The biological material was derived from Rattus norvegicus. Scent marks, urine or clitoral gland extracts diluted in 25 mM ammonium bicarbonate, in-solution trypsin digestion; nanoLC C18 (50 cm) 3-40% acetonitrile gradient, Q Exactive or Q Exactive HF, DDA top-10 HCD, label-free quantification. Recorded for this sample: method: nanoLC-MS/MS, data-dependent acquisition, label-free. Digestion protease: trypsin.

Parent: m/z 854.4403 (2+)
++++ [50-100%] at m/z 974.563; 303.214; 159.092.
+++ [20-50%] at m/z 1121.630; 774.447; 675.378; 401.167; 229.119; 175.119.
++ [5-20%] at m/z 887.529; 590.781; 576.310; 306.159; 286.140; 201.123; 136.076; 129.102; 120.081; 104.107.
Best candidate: LN(deam)GDWFSIVVASDKR, 95%
Elemental formula: C77H118N20O24 | Monoisotopic mass: 1706.8628 Da | Bonds covered: 11 of 14 | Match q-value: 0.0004 | Precursor neutral mass: 1706.866 Da
Annotated peaks:
303.214: y2
159.092: imm(W)
974.563: y9
175.119: y1
774.447: y7
675.378: y6
1121.630: y10
401.167: b4
229.119: b2
120.081: imm(F)
576.310: y5
201.123: a2
887.529: y8
286.140: b3